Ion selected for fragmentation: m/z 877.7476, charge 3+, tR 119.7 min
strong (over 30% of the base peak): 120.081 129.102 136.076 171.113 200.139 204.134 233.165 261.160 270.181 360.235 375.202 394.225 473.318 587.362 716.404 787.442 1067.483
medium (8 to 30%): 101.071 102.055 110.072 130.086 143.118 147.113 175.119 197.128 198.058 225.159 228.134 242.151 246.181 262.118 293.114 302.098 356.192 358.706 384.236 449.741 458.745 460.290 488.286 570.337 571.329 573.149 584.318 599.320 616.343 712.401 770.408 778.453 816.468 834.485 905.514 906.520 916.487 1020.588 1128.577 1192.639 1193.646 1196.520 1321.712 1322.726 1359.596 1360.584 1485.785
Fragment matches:
147.113: y1
204.134: y2
360.235: y3
473.318: y4
587.362: y5
716.404: y6
358.706: y6++
787.442: y7
394.225: y7++
916.487: y8
458.745: y8++
1067.483: y9
1196.520: y10
261.160: b2
375.202: b3
488.286: b4
616.343: b5
129.102: y1-H2O
130.086: y1-NH3
570.337: y5-NH3
770.408: y7-NH3
449.741: y8-H2O++
599.320: b5-NH3
712.401: b6-NH3
233.165: a2
460.290: a4
143.118: internal-GL-CO
171.113: internal-GL
200.139: internal-NI-CO
228.134: internal-NI
242.151: internal-IQ
262.118: internal-FN
293.114: internal-YE
302.098: internal-DEG
356.192: internal-NIQ
384.236: internal-NIR
573.149: internal-YEC[+47.9847]E
101.071: immonium Q
102.055: immonium E
120.081: immonium F
136.076: immonium Y
Sequence: IFNIQLEDEGLYEC[+47.9847]EAENIRGK [high]
Chemical formula: C112H175N29O42S
Monoisotopic mass: 2630.2170 Da
Error: +1.5 ppm
Share of listed intensity explained: 80%
Cleavages seen: 14 of 21
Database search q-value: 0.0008
Stretches of unproven order: I1-F2, L6-Y12

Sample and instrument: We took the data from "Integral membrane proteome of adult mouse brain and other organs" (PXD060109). Sample origin: Mus musculus. Recorded for this sample: genotype: wild type; material: forebrain; extract: integral membrane fraction (carbonate-extracted); time: adult. Digestion was done with trypsin.